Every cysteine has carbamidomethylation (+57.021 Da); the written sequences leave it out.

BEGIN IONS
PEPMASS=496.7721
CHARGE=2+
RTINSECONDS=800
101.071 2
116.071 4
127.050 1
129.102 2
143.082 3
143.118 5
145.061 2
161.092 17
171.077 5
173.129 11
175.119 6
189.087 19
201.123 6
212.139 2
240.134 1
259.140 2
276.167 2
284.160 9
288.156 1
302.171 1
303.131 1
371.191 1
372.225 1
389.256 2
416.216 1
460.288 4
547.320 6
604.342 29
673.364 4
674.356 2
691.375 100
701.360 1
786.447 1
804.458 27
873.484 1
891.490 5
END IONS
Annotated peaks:
127.050,SG-H2O internal
145.061,SG internal
161.092,a2
171.077,b2-H2O
173.129,SI-CO internal
175.119,y1
189.087,b2
201.123,SI internal
259.140,y2-NH3
276.167,y2
284.160,b3-H2O
288.156,SIS internal
302.171,b3
303.131,SGSA internal
371.191,b4-H2O
372.225,y3-NH3
460.288,y4
547.320,y5
604.342,y6
673.364,y7-H2O
691.375,y7
786.447,y8-H2O
804.458,y8
873.484,y9-H2O
891.490,y9
Possible peptides:
1. TSISGSALTR | 0.99
Calculated mass: 991.5298 Da
Error: -0.2 ppm
Share of listed intensity explained: 91%
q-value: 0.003
Species: Saccharomyces cerevisiae
Order not shown by the fragments: A7-L8

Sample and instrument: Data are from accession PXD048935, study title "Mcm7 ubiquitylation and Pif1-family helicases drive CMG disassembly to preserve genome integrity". Organism(s): Saccharomyces cerevisiae. Conditions of this sample: strain: W303 background; material: cell extract immunoprecipitate; time: mid S-phase; extract: IgG immunoprecipitation, gel lane cut into 40 slices. Cleaved with trypsin. The spectra were recorded on Orbitrap Exploris 480.